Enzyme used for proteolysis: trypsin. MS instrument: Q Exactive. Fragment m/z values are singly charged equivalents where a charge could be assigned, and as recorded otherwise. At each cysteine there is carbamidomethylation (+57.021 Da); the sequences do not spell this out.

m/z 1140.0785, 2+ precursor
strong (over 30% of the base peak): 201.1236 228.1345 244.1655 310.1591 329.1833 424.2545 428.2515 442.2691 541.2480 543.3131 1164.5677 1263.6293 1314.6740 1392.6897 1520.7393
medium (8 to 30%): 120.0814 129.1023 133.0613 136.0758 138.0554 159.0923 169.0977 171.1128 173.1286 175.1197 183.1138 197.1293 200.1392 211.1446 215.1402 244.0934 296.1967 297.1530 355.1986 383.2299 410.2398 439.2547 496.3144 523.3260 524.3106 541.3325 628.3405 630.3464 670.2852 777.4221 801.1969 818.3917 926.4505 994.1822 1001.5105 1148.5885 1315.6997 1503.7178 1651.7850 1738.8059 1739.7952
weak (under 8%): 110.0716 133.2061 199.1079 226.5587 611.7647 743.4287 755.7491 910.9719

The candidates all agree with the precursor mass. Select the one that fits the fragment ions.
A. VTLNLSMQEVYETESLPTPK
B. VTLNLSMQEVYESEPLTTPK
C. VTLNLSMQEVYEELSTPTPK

C
Matched fragment ions of the b and y series: 13 for A, 12 for B and 16 for C.

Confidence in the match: firm
Annotation: y1-18 = 129.1023, imm Y = 136.0758, int(TP-28) = 171.1128, a2 = 173.1286, b2-18 = 183.1138, int(TL-18) = 197.1293, int(TP) = 199.1079, int(LN-28) = 200.1392, b2 = 201.1236, int(TL) = 215.1402, int(LN) = 228.1345, y2 = 244.1655, b3-18 = 296.1967, int(TLN) = 329.1833, b4-18 = 410.2398, y4-18 = 424.2545, b4 = 428.2515, y4 = 442.2691, b5-18 = 523.3260, b5-17 = 524.3106, b5 = 541.3325, y5 = 543.3131, y6 = 630.3464, y7 = 743.4287, y16^2+ = 926.4505, y9 = 1001.5105, y10 = 1164.5677, y11 = 1263.6293, y12 = 1392.6897, y13-17 = 1503.7178, y13 = 1520.7393, y14 = 1651.7850, y15 = 1738.8059, y15 iso1 = 1739.7952